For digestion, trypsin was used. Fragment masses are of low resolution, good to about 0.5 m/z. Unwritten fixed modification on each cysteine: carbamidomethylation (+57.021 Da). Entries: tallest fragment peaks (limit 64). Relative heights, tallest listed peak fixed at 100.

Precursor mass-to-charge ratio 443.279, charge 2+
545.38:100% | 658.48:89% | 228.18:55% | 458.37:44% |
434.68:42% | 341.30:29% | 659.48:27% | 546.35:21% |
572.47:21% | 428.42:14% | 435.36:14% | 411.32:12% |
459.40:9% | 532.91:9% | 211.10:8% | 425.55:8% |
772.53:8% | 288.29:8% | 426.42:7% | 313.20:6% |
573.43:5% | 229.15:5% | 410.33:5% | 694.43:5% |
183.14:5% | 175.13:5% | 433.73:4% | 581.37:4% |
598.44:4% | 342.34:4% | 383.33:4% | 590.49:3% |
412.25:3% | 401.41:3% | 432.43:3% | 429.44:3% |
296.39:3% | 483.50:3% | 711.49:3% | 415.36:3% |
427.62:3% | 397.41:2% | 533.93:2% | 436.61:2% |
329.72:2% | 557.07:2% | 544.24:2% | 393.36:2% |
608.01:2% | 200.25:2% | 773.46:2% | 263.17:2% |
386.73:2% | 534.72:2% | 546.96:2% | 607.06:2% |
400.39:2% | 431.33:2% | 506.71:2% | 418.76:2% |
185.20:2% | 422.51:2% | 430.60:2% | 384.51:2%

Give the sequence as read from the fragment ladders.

The precursor, m/z 443.279 with charge state 2+, has neutral mass 884.543 Da.

y series from the C-terminal end, starting value H2O + H+ (19.018):
y1 175.13: +156.11 = R
y2 288.29: +113.16 = L/I
y3 401.41: +113.12 = L/I
y4 458.37: +56.96 = G
y5 545.38: +87.01 = S
y6 658.48: +113.10 = L/I
y7 772.53: +114.05 = N
What remains between the final y ion and the whole peptide (MH+)? 113.02 = L/I

The b series is read from the N-terminus and starts from a proton (1.007):
b2 228.18: +227.17 = perhaps A + R, or K/Q + V, or L/I + N (order unknown)
b3 341.30: +113.12 = L/I
b4 428.42: +87.12 = S
b6 598.44: +170.02 = perhaps A + V, or G + L/I (order unknown)
b7 711.49: +113.05 = L/I
MH+ - H2O - last b ion: 156.05 = R

With a calculated mass of 884.544 Da, LNISGLIR is the matched peptide. The ladders do not distinguish L from I.

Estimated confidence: 99%
What each peak is:
  175.13 y1
  288.29 y2
  401.41 y3
  458.37 y4
  545.38 y5
  658.48 y6
  772.53 y7
  228.18 b2
  341.30 b3
  428.42 b4
  598.44 b6
  711.49 b7
  383.33 y3-H2O
  211.10 b2-NH3
  410.33 b4-H2O
  411.32 b4-NH3
  581.37 b6-NH3
  694.43 b7-NH3
  200.25 a2
  313.20 a3
  434.68 prec-H2O++
  412.25 b4-NH3 13C
  429.44 b4 13C
  459.40 y4 13C
  546.35 y5 13C
  659.48 y6 13C
  773.46 y7 13C